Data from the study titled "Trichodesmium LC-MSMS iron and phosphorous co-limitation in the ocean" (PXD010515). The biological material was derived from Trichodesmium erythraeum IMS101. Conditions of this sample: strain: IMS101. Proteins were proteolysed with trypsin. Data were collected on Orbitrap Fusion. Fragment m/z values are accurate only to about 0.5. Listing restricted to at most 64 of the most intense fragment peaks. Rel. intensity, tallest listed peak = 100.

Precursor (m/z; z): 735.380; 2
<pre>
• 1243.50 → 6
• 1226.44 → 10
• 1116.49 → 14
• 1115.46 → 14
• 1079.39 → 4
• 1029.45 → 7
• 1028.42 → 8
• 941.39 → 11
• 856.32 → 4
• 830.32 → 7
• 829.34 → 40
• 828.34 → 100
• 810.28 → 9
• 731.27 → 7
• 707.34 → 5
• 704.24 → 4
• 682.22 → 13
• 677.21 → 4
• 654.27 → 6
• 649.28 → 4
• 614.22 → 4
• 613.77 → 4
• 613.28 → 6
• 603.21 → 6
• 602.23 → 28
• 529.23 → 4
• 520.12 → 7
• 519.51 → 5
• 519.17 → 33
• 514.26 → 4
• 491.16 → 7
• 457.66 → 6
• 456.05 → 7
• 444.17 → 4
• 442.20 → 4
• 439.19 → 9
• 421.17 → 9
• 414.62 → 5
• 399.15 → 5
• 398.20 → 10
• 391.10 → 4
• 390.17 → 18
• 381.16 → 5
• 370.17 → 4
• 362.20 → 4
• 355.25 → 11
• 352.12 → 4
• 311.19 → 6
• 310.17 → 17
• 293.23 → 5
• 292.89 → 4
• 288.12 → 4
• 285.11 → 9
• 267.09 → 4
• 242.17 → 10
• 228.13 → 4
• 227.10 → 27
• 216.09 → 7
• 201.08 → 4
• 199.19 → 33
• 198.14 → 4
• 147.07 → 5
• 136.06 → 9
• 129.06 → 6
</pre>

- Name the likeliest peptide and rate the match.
  ILQSSIPEYEYK
Confidence in the match: 99%
Other candidates: none

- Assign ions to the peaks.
  * 147.07 = y1
* 310.17 = y2
* 439.19 = y3
* 602.23 = y4
* 731.27 = y5
* 828.34 = y6
* 414.62 = y6^2
* 941.39 = y7
* 1028.42 = y8
* 1115.46 = y9
* 1243.50 = y10
* 227.10 = b2
* 355.25 = b3
* 442.20 = b4
* 529.23 = b5
* 129.06 = y1-H2O
* 421.17 = y3-H2O
* 810.28 = y6-H2O
* 1226.44 = y10-NH3
* 199.19 = a2
* 136.06 = Y immonium
* 603.21 = y4 13C
* 829.34 = y6 13C

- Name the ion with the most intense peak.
  Peak at m/z 828.34, assigned y6: the last 6 residues (PEYEYK), charge 1+.

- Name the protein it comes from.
  Transposase (Tery_3743, Q10Y78), residues 42 to 53.

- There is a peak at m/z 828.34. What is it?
  What appears at m/z 828.34 is y6, namely the last 6 residues (PEYEYK), charge 1+.